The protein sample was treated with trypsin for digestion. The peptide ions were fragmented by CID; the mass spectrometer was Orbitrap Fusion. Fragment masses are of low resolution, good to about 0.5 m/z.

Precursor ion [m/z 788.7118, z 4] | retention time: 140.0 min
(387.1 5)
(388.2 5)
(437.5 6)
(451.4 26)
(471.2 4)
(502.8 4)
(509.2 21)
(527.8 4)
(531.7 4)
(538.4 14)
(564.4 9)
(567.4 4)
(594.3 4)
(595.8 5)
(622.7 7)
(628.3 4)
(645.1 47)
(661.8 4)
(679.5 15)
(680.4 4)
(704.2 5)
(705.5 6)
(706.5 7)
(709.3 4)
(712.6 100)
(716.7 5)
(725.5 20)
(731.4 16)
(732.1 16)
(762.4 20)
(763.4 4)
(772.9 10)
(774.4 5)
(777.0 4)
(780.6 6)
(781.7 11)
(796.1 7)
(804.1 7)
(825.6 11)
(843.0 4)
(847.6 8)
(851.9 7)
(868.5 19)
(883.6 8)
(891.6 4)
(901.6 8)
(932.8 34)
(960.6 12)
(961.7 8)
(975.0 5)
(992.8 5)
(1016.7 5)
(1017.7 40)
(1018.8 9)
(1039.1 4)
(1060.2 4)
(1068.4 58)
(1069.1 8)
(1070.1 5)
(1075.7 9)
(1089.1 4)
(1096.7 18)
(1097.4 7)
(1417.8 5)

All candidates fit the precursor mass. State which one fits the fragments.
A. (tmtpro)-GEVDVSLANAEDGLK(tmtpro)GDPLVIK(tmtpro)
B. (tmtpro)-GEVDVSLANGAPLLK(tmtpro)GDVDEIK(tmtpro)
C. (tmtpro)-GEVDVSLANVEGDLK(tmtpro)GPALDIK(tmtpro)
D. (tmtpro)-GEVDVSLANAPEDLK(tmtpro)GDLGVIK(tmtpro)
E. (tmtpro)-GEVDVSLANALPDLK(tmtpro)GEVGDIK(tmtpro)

Candidate C.

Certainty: 99%
Matched peaks:
1068.4	b(15)^2
645.1	b(10)^2
1017.7	y(7)
932.8	y(12)^2
451.4	y(1)
509.2	y(7)^2
725.5	y(8)^2
868.5	y(11)^2
1096.7	b(16)^2
679.5	y(3)
538.4	b(8)^2
960.6	y(6)
1075.7	b(8)
564.4	y(2)
1018.8	y(7) M+1
961.7	y(6) M+1
705.5	b(4)
1417.8	b(11)
1039.1	y(14)^2
891.6	b(6)
680.4	y(3) M+1